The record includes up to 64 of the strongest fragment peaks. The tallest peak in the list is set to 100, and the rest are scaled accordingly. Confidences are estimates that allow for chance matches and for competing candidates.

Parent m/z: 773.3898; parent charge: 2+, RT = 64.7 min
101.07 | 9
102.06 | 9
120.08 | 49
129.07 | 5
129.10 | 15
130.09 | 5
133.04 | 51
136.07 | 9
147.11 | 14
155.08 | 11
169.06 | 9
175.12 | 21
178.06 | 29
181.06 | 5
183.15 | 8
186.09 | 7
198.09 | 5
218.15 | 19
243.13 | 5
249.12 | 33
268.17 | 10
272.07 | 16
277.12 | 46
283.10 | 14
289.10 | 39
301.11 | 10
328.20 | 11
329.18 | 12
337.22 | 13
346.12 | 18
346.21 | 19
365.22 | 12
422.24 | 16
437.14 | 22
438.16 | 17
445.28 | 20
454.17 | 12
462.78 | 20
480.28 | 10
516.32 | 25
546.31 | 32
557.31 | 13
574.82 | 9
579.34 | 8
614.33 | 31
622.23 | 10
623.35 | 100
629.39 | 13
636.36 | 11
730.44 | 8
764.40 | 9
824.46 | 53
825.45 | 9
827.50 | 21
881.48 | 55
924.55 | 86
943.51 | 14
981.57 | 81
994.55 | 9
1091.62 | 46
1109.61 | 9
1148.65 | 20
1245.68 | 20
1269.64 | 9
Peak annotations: 147.11 (y1 +K), 218.15 (y2 +A), 346.21 (y3 +Q), 445.28 (y4 +V), 516.32 (y5 +A), 629.39 (y6 +L), 730.44 (y7 +T), 827.50 (y8 +P), 924.55 (y9 +P), 462.78 (y9^2), 981.57 (y10 +G), 1109.61 (y11 +Q), 1269.64 (y12 +C(cam)), 277.12 (b2 +FE), 437.14 (b3 +C(cam)), 622.23 (b5 +QG), 129.10 (y1-18), 130.09 (y1-17), 328.20 (y3-18), 329.18 (y3-17), 1091.62 (y11-18), 546.31 (y11-18^2), 249.12 (a2), 155.08 (internal-GP), 289.10 (internal-C(cam)Q), 346.12 (internal-C(cam)QG), 480.28 (internal-PPTLA), 101.07 (imm Q), 102.06 (imm E), 120.08 (imm F), 133.04 (imm C(cam))
Peptide call: FEC(cam)QGPPTLAVQAK
Reliability: 99%
Mods: carbamidomethylation on C3 | Monoisotopic mass: 1544.7657 Da | Error: -0.4 ppm | Intensity explained: 57% | Backbone bonds with an ion: 12 of 13 | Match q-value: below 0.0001 | Protein's organism: Homo sapiens | Precursor neutral mass: 1544.765 Da

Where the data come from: Taxonomy: Homo sapiens. Recorded for this sample: material: tumor tissue; clinical group: adamantinomatous craniopharyngioma. Digested with trypsin. Spectra were recorded on Q Exactive Plus using HCD fragmentation.